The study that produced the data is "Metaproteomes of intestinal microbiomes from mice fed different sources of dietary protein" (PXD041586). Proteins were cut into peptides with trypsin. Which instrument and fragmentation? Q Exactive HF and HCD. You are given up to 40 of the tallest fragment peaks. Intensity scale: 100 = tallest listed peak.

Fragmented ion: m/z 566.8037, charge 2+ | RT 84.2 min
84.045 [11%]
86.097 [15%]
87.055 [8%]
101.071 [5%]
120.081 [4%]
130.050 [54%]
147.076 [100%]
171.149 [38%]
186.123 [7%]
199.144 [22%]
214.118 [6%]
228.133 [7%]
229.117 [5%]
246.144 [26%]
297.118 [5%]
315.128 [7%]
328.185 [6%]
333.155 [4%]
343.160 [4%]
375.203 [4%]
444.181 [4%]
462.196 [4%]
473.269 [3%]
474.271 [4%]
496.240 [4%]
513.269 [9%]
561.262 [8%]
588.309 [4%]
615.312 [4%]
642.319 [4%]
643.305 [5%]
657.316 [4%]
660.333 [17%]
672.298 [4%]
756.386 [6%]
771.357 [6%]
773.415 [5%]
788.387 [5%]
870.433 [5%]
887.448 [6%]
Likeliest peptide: VVEANFLNVQ 0.99
Elemental formula: C51H81N13O16
Explained intensity: 91%
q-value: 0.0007
Precursor neutral mass: 1131.593 Da
Order not fixed by the main ion series: A4-N5
Peak identities:
84.045 [11%] (imm(E-H2O))
86.097 [15%] (imm(L/I))
87.055 [8%] (imm(N))
101.071 [5%] (imm(Q))
120.081 [4%] (imm(F))
130.050 [54%] (y1-NH3)
147.076 [100%] (y1)
171.149 [38%] (a2)
186.123 [7%] (int NV-CO)
199.144 [22%] (b2)
214.118 [6%] (int NV)
228.133 [7%] (y2-H2O)
229.117 [5%] (y2-NH3)
246.144 [26%] (y2)
297.118 [5%] (int EAN-H2O)
315.128 [7%] (int EAN)
328.185 [6%] (b3)
333.155 [4%] (int ANF)
343.160 [4%] (y3-NH3)
375.203 [4%] (int NFL)
444.181 [4%] (?)
462.196 [4%] (int EANF)
473.269 [3%] (y4)
474.271 [4%] (int FLNV)
496.240 [4%] (b5-NH3)
513.269 [9%] (b5)
561.262 [8%] (?)
588.309 [4%] (?)
615.312 [4%] (?)
642.319 [4%] (b6-H2O)
643.305 [5%] (b6-NH3)
657.316 [4%] (?)
660.333 [17%] (b6)
672.298 [4%] (?)
756.386 [6%] (b7-NH3)
771.357 [6%] (?)
773.415 [5%] (b7)
788.387 [5%] (y7-NH3)
870.433 [5%] (b8-NH3)
887.448 [6%] (?)